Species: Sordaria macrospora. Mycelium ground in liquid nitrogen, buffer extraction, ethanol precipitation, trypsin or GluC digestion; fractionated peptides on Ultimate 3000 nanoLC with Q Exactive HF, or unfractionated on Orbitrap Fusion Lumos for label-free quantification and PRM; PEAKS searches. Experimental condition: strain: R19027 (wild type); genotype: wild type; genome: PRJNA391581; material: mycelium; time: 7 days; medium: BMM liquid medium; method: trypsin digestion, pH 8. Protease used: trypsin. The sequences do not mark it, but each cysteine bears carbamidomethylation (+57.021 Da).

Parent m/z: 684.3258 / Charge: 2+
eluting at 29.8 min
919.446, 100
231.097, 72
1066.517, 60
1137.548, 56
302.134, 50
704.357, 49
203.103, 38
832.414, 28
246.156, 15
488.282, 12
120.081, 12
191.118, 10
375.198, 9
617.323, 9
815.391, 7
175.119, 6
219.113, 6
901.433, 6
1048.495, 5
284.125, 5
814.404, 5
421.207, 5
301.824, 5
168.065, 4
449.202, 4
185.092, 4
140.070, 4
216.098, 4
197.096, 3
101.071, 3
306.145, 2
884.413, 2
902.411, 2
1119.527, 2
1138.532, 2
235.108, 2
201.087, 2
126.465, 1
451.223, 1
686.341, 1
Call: TEAFSQSEIEAR - very strong, 99%
PTMs: none
Elemental formula: C57H90N16O23
Intensity explained: 95%
Bond coverage: 10 of 11
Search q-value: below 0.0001
From protein: Protein kinase domain-containing protein (SMACR_00538, A0A8S8ZXC2)
Organism: Sordaria macrospora
Measured neutral mass: 1366.637 Da
Interpreted peaks: 175.12 (y1) | 246.16 (y2) | 375.20 (y3) | 488.28 (y4) | 617.32 (y5) | 704.36 (y6) | 832.41 (y7) | 919.45 (y8) | 1066.52 (y9) | 1137.55 (y10) | 231.10 (b2) | 302.13 (b3) | 449.20 (b4) | 686.34 (y6-H2O) | 814.40 (y7-H2O) | 815.39 (y7-NH3) | 901.43 (y8-H2O) | 451.22 (y8-H2O++) | 1048.50 (y9-H2O) | 284.13 (b3-H2O) | 203.10 (a2) | 421.21 (a4) | 191.12 (int AF-CO) | 201.09 (int EA) | 216.10 (int SQ) | 219.11 (int AF) | 235.11 (int FS) | 306.15 (int AFS) | 101.07 (immonium Q) | 120.08 (immonium F)